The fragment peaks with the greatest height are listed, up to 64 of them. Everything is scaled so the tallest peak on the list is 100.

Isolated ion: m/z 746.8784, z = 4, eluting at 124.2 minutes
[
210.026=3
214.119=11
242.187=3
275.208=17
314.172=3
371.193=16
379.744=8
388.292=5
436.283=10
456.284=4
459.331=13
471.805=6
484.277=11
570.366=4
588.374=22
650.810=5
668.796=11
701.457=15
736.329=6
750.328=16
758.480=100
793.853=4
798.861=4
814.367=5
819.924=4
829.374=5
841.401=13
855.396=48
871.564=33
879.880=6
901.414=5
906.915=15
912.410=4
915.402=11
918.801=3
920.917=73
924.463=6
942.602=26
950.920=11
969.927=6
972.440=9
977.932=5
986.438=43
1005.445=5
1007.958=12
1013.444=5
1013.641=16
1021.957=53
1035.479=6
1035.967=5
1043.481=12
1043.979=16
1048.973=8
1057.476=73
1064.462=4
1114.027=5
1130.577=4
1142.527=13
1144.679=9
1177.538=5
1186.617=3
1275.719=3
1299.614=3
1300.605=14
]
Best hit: NVQDGVIGATSQQYPLMMAALGIEAIKK + a potassium ion in place of a proton (+37.956 Da) (site open), about even, 40% or anything else, about even, 60%
What each peak is: {"214.119": "b2", "275.208": "y2", "314.172": "IEA internal", "371.193": "GIEA internal", "379.744": "y7++", "388.292": "y3", "436.283": "y8++", "459.331": "y4", "471.805": "y9++", "570.366": "y5-H2O", "588.374": "y5", "701.457": "y6", "758.480": "y7", "871.564": "y8", "924.463": "y26+++", "942.602": "y9", "1013.641": "y10", "1144.679": "y11", "1275.719": "y12"}

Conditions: The peptides come from proteins digested with trypsin. Data acquired on Q Exactive.